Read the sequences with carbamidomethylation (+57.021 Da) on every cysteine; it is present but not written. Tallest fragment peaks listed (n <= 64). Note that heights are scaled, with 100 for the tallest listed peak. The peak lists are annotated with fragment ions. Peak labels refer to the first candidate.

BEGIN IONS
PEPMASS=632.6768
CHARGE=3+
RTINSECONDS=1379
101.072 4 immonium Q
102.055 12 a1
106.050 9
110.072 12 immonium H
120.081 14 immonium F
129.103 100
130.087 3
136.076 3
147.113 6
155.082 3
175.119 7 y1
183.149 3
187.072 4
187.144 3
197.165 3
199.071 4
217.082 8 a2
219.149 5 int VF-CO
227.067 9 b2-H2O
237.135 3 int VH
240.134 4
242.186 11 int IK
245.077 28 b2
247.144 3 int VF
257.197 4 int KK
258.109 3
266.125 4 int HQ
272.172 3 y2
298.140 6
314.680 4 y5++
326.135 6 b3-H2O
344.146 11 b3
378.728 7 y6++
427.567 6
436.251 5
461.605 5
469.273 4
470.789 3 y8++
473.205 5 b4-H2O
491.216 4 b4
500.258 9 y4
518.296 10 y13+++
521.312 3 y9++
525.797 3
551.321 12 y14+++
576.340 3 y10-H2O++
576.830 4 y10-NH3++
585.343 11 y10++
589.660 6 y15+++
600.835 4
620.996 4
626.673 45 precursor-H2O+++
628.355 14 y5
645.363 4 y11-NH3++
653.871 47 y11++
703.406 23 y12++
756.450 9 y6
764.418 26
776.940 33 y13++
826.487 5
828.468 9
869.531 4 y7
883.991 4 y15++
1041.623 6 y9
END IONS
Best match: EDVFVHQTAIKKNNPR
Confidence: 99%
Elemental formula: C83H134N26O25; Theoretical neutral mass: 1895.0013 Da; Error: +3.8 ppm; Bonds covered: 14 of 15; Neutral mass: 1895.009 Da

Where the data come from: Sampled organism(s): Homo sapiens. Recorded for this sample: strain: K562; material: cytoplasmic fraction; extract: total protein; method: nanoLC-MS/MS Q Exactive Plus, data-dependent. Digestion was done with trypsin. The experiment used HCD for fragmentation.